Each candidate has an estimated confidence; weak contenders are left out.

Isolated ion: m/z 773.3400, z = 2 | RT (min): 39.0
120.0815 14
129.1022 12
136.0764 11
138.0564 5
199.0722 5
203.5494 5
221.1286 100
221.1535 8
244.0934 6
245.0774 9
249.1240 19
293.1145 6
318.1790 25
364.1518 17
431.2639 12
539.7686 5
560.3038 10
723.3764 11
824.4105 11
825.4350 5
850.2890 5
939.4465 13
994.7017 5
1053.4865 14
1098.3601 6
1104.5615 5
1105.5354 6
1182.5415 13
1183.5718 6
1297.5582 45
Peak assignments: 318.1790 [y3 +GNK], 431.2639 [y4 +I], 560.3038 [y5 +E], 723.3764 [y6 +Y], 824.4105 [y7 +T], 939.4465 [y8 +D], 1053.4865 [y9 +N], 1182.5415 [y10 +E], 1297.5582 [y11 +D], 249.1240 [b2 +TF], 364.1518 [b3 +D], 129.1022 [y1-H2O], 221.1286 [a2], 244.0934 [internal EN], 245.0774 [internal DE], 293.1145 [internal YE], 120.0815 [imm F], 136.0764 [imm Y]
Call: TFDENDTYEIGNK
Reliability: 99%
Elemental formula: C66H96N16O27
Explained intensity: 84%
Bond coverage: 9 of 12
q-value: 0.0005
Source protein: Acid phosphatase (AO090011000300, Q2U0U6)
Protein positions: 249-261
Species: Aspergillus oryzae
Observed mass: 1544.665 Da
Stretches of unproven order: T1-F2, G11-K13

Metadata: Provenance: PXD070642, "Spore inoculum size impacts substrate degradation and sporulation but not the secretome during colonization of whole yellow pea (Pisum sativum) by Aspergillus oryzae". The study covers Lathyrus oleraceus and Aspergillus oryzae RIB40. Sample conditions: material: aqueous extract of colonized pea; time: 7 days; medium: whole yellow pea (solid-state fermentation). Digestion enzyme: trypsin. The mass spectrometer used for acquisition was Orbitrap Exploris 480.